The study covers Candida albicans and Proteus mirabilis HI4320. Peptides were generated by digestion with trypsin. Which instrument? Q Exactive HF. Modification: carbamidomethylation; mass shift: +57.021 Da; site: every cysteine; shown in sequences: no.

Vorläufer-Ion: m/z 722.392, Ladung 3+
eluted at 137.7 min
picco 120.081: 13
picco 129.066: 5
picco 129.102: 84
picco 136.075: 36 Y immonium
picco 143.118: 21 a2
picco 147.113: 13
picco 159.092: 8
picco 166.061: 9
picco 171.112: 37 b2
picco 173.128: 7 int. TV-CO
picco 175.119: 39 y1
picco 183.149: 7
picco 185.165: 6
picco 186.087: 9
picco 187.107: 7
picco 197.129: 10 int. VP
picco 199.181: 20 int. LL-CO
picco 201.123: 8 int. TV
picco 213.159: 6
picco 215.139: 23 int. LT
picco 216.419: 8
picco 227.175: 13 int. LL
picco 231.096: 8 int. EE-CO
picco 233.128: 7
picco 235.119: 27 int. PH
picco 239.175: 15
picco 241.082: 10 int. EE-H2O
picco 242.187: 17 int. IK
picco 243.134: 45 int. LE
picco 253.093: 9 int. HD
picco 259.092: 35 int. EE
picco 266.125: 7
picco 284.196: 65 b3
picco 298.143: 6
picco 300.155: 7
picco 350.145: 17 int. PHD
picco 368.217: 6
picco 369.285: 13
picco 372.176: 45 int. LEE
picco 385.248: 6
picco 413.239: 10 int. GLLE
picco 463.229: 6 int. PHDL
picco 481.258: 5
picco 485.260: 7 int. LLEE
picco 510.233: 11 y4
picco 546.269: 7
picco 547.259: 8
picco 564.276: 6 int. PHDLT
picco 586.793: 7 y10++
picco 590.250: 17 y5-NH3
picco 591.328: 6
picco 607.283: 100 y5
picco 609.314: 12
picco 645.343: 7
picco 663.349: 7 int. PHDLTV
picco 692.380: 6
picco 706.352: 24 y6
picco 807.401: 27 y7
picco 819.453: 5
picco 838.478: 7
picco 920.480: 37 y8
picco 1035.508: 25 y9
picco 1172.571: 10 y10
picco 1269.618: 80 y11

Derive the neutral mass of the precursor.
First m/z − 1.00728, then × 3: 2164.154 Da.

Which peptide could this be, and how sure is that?
LGLLEEIKPHDLTVPYGDR
Confidence in the match: 0.99

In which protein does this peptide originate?
Valine--tRNA ligase (valS, B4F2M9, Proteus mirabilis), residues 362 to 380.

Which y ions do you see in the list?
y1, y4, y5, y6, y7, y8, y9, y10 and y11.

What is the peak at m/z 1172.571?
The ion y10 accounts for m/z 1172.571: the last 10 residues (HDLTVPYGDR), charge 1+.